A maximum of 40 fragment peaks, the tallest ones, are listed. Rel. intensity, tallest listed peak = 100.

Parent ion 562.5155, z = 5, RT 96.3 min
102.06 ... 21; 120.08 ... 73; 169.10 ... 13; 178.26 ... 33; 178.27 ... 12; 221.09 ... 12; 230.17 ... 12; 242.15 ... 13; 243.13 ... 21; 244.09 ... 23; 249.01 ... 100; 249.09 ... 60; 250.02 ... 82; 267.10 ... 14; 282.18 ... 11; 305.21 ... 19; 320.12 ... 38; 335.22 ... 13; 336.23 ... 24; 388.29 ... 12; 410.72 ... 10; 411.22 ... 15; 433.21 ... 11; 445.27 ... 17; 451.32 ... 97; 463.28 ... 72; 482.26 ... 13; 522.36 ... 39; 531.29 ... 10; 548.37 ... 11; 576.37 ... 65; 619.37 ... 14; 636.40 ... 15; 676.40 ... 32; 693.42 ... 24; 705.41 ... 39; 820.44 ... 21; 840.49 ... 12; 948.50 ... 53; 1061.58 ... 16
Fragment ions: 451.32: y1+ +K[TMTpro], 522.36: y2+ +A, 636.40: y3+ +N, 693.42: y4+ +G, 840.49: y5+ +F, 463.28: b2+ +[TMTpro]-GT, 576.37: b3+ +L, 705.41: b4+ +E, 820.44: b5+ +D, 948.50: b6+ +Q, 1061.58: b7+ +I, 619.37: y3-NH3+, 676.40: y4-NH3+, 445.27: b2-H2O+, 548.37: a3+, 169.10: internal PA, 242.15: internal QI, 243.13: internal LE, 244.09: internal DQ, 282.18: internal PAL, 411.22: internal PALE, 482.26: internal PALEA, 102.06: imm E, 120.08: imm F, 305.21: tag ion
Peptide candidates:
  [TMTpro]-GTLEDQIIQANPALEAFGNAK[TMTpro] - 99%
Monoisotopic mass: 2807.5315 Da
Intensity explained: 63%
Cleavages seen: 11 of 20
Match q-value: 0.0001

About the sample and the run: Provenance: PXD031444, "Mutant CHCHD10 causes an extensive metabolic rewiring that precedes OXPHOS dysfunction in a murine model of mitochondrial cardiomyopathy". Organism: Mus musculus. Sample conditions: material: heart. The peptides come from proteins digested with trypsin. The instrument was Orbitrap Fusion Lumos, and the fragmentation method was HCD.